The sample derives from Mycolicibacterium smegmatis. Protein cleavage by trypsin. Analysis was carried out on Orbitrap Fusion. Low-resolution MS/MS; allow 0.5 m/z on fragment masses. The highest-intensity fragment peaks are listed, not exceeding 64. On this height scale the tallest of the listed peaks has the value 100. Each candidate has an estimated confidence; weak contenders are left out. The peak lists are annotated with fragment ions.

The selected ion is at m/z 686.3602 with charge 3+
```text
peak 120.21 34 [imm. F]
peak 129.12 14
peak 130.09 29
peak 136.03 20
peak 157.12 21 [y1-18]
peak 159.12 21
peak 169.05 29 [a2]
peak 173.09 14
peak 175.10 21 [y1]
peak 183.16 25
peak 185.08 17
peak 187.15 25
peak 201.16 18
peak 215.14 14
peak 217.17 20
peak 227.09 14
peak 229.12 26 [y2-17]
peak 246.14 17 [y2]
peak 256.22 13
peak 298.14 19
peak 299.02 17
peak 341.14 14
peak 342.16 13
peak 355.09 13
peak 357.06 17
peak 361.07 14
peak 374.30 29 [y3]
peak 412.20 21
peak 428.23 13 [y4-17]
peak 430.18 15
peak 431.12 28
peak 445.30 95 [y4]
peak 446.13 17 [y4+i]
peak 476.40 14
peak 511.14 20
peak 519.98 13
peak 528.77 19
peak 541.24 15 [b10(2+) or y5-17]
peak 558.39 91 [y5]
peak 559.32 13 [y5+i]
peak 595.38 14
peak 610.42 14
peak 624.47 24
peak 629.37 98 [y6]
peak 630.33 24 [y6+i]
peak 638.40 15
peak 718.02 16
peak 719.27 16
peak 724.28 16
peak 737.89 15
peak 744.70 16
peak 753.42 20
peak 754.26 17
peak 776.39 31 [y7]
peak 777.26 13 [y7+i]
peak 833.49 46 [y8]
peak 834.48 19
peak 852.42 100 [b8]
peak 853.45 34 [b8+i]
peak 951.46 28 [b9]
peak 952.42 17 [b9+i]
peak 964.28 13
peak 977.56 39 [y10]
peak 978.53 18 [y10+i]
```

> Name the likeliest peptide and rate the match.
VPAENLLDVEGSGFAIAQAR (99%)

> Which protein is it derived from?
Acyl-CoA dehydrogenase (MSMEG_0102, A0QNN0), residues 237 to 256 (other genes whose proteins hold it: 1).

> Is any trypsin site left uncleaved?
No missed cleavages.

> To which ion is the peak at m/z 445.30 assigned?
m/z 445.30 is assigned as y4, that is, the last 4 residues (AQAR), charge 1+.